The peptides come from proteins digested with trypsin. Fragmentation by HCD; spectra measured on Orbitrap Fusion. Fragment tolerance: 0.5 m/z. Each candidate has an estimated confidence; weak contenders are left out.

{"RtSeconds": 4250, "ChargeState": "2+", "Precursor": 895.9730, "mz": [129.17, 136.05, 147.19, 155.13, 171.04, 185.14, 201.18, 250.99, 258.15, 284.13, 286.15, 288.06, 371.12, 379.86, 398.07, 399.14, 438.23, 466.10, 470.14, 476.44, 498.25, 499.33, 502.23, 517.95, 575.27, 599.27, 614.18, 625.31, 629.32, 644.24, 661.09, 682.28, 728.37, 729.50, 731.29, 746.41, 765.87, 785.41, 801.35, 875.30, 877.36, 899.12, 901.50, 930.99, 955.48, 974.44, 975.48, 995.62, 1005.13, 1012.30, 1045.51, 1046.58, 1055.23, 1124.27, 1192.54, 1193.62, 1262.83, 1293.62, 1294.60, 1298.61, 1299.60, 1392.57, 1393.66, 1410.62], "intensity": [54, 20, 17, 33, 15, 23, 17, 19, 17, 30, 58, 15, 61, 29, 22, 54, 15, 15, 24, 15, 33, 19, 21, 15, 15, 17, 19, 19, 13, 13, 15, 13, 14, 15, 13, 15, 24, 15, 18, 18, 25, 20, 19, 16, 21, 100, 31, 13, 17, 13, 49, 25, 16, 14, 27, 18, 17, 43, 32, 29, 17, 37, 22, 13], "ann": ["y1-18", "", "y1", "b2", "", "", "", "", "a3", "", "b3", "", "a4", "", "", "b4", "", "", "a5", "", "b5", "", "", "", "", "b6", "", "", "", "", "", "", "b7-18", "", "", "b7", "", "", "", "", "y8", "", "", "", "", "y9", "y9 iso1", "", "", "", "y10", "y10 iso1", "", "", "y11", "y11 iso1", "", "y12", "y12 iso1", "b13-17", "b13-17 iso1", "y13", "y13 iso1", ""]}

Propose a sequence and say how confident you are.
PGMIVTFAPSNVTTEVK
Match confidence: very high, 99%

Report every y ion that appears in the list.
y1, y8, y9, y10, y11, y12 and y13.

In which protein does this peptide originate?
Elongation factor 1-alpha, oocyte form (eef1ao, P17507), residues 274 to 290; number of other genes with the same peptide: 2.

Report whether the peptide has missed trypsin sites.
None were missed.

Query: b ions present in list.
b2, b3, b4, b5, b6 and b7.